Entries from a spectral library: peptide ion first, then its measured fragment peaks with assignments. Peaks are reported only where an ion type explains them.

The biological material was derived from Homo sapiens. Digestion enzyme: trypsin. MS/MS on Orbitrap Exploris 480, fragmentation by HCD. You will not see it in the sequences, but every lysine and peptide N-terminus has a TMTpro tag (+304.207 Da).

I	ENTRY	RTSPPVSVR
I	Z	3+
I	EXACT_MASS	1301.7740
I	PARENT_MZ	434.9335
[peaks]
peak 112.0868 I=189 immonium R-NH3
peak 158.0923 I=241 y1-NH3
peak 159.1127 I=119 int. VS-CO
peak 175.1188 I=1000 y1
peak 187.1075 I=107 int. VS
peak 231.1612 I=162 b1²⁺
peak 257.1603 I=97 y2-NH3
peak 279.1739 I=109 y5²⁺
peak 305.2141 I=184 intact tag
peak 325.2008 I=207 b3²⁺
peak 327.6999 I=320 y6²⁺
peak 344.1923 I=120 y3-NH3
peak 361.2191 I=113 y3
peak 373.7274 I=79 b4²⁺
peak 422.2535 I=120 b5²⁺
peak 428.9279 I=197 precursor-H2O³⁺
peak 460.2874 I=133 y4
peak 471.7877 I=315 b6²⁺
peak 506.2983 I=283 b7-H2O²⁺
peak 515.3037 I=562 b7²⁺
peak 545.3360 I=157 b2-NH3
peak 557.3406 I=763 y5
peak 632.3683 I=323 b3-NH3
peak 637.3653 I=96 y6-NH3
peak 654.3929 I=796 y6
peak 741.4246 I=309 y7
peak 842.4716 I=463 y8
peak 1029.5985 I=77 b7
//
Estimated confidence: 0.99

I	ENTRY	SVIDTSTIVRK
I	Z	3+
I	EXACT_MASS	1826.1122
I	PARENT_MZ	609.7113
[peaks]
peak 305.2143 I=229 intact tag
peak 392.2462 I=158 b1
peak 451.3197 I=237 y1
peak 491.3149 I=169 b2
peak 554.8538 I=1000 y7²⁺
peak 590.3941 I=158 y2-NH3
peak 603.7081 I=185 precursor-H2O³⁺
peak 604.3987 I=151 b3
peak 612.3680 I=54 y8²⁺
peak 668.9098 I=95 y9²⁺
peak 688.9066 I=99 b10²⁺
peak 689.4623 I=218 y3-NH3
peak 718.4445 I=121 y10²⁺
peak 719.4255 I=568 b4
peak 802.5453 I=65 y4-NH3
peak 820.4735 I=62 b5
peak 889.4948 I=51 b6-H2O
peak 990.5427 I=111 b7-H2O
peak 1007.6519 I=73 y6
peak 1008.5530 I=86 b7
peak 1108.6998 I=122 y7
peak 1223.7262 I=191 y8
peak 1336.8114 I=185 y9
//
Estimated confidence: 0.99

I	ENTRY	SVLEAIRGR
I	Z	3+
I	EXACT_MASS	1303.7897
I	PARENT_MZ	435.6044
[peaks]
peak 112.0870 I=196 immonium R-NH3
peak 158.0927 I=80 y1-NH3
peak 175.1191 I=349 y1
peak 232.1406 I=302 y2
peak 286.6851 I=1000 y5²⁺
peak 305.2146 I=116 intact tag
peak 351.2063 I=116 y6²⁺
peak 371.2150 I=243 y3-NH3
peak 392.2466 I=504 b1
peak 407.7487 I=129 y7²⁺
peak 429.6002 I=98 precursor-H2O³⁺
peak 457.2830 I=187 y8²⁺
peak 463.3197 I=141 a2
peak 473.3043 I=91 b2-H2O
peak 484.2991 I=257 y4-NH3
peak 491.3149 I=881 b2
peak 555.3362 I=650 y5-NH3
peak 572.3642 I=204 y5
peak 604.3995 I=444 b3
peak 684.3789 I=726 y6-NH3
peak 701.4064 I=247 y6
peak 733.4420 I=339 b4
peak 797.4631 I=611 y7-NH3
peak 804.4803 I=76 b5
peak 814.4897 I=346 y7
peak 896.5311 I=272 y8-NH3
peak 913.5601 I=144 y8
//
Estimated confidence: 0.99